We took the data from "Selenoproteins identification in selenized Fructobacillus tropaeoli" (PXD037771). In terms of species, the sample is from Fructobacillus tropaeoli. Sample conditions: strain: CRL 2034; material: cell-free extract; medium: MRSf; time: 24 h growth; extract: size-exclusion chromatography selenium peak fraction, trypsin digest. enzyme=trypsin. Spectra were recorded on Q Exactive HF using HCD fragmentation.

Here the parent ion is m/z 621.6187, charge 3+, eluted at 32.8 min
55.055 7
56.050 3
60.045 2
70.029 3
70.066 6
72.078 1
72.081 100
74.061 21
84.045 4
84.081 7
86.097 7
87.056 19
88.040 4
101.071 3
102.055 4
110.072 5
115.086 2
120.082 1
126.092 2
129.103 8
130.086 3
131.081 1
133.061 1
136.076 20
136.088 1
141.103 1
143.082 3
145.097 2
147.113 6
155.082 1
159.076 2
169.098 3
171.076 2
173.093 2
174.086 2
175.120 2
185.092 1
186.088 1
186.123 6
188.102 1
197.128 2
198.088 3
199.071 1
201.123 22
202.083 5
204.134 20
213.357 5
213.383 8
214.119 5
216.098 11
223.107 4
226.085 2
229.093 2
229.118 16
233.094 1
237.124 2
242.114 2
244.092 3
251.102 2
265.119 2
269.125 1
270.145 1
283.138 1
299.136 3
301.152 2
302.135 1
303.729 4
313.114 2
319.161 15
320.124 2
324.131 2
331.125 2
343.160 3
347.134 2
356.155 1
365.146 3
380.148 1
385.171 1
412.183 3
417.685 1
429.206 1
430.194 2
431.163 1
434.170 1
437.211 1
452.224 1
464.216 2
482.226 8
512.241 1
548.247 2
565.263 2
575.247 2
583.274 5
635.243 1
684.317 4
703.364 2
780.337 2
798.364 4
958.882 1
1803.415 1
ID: VENSYSATNVNTTYN(deam)GK
Conf.: firm
Other candidates: none close
Mods: deamidation on N15
Monoisotopic mass: 1861.8330 Da
Cleavages seen: 10 of 16
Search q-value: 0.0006
Measured neutral mass: 1861.834 Da
Stretches of unproven order: V1-E2, Y5-V10
Fragment assignments: 72.081 = immonium V, 201.123 = a2, 74.061 = y1++, 136.076 = immonium Y, 204.134 = y2, 87.056 = immonium N, 229.118 = b2, 319.161 = y3, 216.098 = int. TN, 482.226 = y4, 129.103 = y1-H2O, 84.081 = immonium K-NH3, 147.113 = y1, 186.123 = y2-H2O, 202.083 = int. NS, 214.119 = int. NV, 583.274 = y5, 84.045 = immonium E-H2O, 684.317 = y6, 223.107 = int. SY-CO, 798.364 = y7, 102.055 = immonium E, 412.183 = b4-H2O, 130.086 = y1-NH3, 365.146 = int. NSY, 343.160 = b3, 198.088 = int. TN-H2O, 244.092 = int. EN, 237.124 = int. TY-CO, 251.102 = int. SY, 159.076 = int. SA, 226.085 = int. EN-H2O, 60.045 = immonium S, 430.194 = b4, 313.114 = int. ENS-H2O, 145.097 = int. AT-CO, 265.119 = int. TY, 174.086 = int. NS-CO, 347.134 = int. NSY-H2O, 173.093 = int. AT, 565.263 = y5-H2O, 548.247 = y10-NH3++, 464.216 = y4-H2O, 575.247 = b5-H2O, 331.125 = int. ENS, 301.152 = y3-H2O, 188.102 = int. TN-CO, 155.082 = int. AT-H2O, 302.135 = y3-NH3, 131.081 = int. SA-CO, 380.148 = int. TYN(deam), 233.094 = int. SY-H2O, 283.138 = y5-H2O++